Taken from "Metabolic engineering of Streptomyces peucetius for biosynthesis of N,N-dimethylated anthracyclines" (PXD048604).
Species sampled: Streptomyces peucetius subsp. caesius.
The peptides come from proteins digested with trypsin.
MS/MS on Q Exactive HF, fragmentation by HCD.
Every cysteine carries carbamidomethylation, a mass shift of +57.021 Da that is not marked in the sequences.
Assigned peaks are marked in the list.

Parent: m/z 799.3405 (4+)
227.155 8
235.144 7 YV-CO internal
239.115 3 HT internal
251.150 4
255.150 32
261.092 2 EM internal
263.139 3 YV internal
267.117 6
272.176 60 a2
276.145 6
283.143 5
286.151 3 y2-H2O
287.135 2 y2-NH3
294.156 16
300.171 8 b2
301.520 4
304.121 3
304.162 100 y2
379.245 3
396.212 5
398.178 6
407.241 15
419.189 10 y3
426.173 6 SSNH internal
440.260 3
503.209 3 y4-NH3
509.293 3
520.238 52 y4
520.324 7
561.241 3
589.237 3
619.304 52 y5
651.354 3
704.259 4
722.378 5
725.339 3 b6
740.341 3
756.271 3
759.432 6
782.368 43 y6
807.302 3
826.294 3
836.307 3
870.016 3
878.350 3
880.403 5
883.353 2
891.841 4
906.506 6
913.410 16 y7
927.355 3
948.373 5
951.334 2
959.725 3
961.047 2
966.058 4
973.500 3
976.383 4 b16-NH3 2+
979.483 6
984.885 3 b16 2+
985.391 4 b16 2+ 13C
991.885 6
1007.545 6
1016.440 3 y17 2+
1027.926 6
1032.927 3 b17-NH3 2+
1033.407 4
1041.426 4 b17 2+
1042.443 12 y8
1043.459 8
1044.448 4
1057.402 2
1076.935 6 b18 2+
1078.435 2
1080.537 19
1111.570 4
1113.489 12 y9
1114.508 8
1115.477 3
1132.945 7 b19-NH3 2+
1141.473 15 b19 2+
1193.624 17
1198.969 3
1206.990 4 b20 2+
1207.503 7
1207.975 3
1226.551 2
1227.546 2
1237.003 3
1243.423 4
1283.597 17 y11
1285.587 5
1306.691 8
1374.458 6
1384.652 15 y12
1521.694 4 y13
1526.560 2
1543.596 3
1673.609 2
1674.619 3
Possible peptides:
- WISSNHYDCSYEMHTGLAEMYVTDER: 0.99
Chemical formula: C137H196N36O47S3
Monoisotopic mass: 3193.3216 Da
Bonds covered: 15 of 25
Measured neutral mass: 3193.333 Da